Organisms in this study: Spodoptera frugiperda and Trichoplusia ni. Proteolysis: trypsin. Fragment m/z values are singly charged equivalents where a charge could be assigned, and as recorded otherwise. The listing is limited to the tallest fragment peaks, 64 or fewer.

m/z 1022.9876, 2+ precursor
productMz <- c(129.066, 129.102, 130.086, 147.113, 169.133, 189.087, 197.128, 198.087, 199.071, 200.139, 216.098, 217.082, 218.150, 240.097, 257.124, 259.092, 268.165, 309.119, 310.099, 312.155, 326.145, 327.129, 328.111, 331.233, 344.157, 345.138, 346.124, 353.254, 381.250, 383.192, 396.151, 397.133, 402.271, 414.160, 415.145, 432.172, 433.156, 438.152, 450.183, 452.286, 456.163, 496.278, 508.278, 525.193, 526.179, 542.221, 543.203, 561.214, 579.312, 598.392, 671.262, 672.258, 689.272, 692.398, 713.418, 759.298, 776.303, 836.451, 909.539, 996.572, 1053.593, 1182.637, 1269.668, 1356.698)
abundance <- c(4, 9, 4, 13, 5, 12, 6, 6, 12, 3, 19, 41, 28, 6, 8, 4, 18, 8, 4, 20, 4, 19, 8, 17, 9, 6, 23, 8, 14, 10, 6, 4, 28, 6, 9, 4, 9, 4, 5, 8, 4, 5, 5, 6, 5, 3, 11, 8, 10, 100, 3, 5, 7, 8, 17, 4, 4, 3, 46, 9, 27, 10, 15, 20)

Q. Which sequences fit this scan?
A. SEESQQSSEGSPVDPVAIAK (prob. 99%)

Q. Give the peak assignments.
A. 147.113 (y1) | 218.150 (y2) | 331.233 (y3) | 402.271 (y4) | 598.392 (y6) | 713.418 (y7) | 909.539 (y9) | 996.572 (y10) | 1053.593 (y11) | 1182.637 (y12) | 1269.668 (y13) | 1356.698 (y14) | 217.082 (b2) | 346.124 (b3) | 433.156 (b4) | 561.214 (b5) | 689.272 (b6) | 776.303 (b7) | 129.102 (y1-H2O) | 130.086 (y1-NH3) | 200.139 (y2-H2O) | 199.071 (b2-H2O) | 328.111 (b3-H2O) | 415.145 (b4-H2O) | 543.203 (b5-H2O) | 671.262 (b6-H2O) | 189.087 (a2) | 169.133 (int. PV-CO) | 197.128 (int. PV) | 198.087 (int. SQ-H2O) | 216.098 (int. SQ) | 257.124 (int. QQ) | 259.092 (int. EE) | 268.165 (int. PVA) | 312.155 (int. PVD) | 326.145 (int. SQQ-H2O) | 327.129 (int. ESQ-H2O) | 344.157 (int. SQQ) | 345.138 (int. ESQ) | 381.250 (int. PVAI) | 383.192 (int. DPVA) | 432.172 (int. QSSE) | 452.286 (int. PVAIA) | 508.278 (int. PVDPV) | 579.312 (int. PVDPVA)

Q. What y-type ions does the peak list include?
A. y1, y2, y3, y4, y6, y7, y9, y10, y11, y12, y13 and y14.

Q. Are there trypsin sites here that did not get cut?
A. No, none.

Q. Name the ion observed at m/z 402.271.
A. The signal at m/z 402.271 corresponds to y4, namely the last 4 residues (AIAK), charge 1+.